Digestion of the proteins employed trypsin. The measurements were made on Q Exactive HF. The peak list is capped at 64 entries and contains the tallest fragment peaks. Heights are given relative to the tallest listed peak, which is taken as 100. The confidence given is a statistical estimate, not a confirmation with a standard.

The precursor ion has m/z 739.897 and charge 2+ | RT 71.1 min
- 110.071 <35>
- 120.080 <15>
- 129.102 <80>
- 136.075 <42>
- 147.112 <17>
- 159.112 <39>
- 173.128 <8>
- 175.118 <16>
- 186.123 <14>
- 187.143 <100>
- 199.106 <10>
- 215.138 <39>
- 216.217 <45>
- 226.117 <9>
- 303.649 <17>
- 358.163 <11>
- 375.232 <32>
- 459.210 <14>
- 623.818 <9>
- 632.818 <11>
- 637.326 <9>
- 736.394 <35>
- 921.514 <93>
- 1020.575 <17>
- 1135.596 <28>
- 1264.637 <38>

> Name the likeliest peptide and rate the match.
TLEDVGKVFDVTR
Probability correct: 0.99

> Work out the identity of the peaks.
120.080 = immonium F; 175.118 = y1; 186.123 = internal-GK; 187.143 = a2; 215.138 = b2; 375.232 = y3; 459.210 = b4; 623.818 = y11-18^2; 632.818 = y11^2; 637.326 = y5; 736.394 = y6; 921.514 = y8; 1020.575 = y9; 1135.596 = y10; 1264.637 = y11

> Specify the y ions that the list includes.
y1, y3, y5, y6, y8, y9, y10 and y11.

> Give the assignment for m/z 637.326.
m/z 637.326 represents y5, namely the last 5 residues (FDVTR), charge 1+.